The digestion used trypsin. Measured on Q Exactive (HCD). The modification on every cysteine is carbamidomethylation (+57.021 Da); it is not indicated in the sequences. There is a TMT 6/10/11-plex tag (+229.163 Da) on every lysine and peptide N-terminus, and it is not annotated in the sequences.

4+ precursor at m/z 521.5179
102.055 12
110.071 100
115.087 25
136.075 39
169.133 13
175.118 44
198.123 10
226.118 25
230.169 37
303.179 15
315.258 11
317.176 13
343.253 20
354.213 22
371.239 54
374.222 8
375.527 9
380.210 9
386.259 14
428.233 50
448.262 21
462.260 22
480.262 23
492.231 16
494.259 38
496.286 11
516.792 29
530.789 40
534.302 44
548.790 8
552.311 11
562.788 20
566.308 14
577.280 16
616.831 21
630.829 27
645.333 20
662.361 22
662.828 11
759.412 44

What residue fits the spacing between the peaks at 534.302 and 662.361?
Gap: 128.059 | Match: glutamine (Q) | Residue mass: 128.059

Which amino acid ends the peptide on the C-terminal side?
R, that is, arginine.

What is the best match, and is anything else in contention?
M(ox)DERPIHAEPQYPVR (99%)

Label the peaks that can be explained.
immonium E = 102.06, immonium H = 110.07, immonium Y = 136.08, y1 = 175.12, internal PQ-28 = 198.12, internal PQ = 226.12, whole tag = 230.17, y3-17 = 354.21, y3 = 371.24, b7^3 = 375.53, y6^2 = 380.21, b2-64 = 428.23, b2 = 492.23, b6^2 = 494.26, internal ERPI = 496.29, y4 = 534.30, b7^2 = 562.79, y5-17 = 645.33, y5 = 662.36, b9^2 = 662.83, y6 = 759.41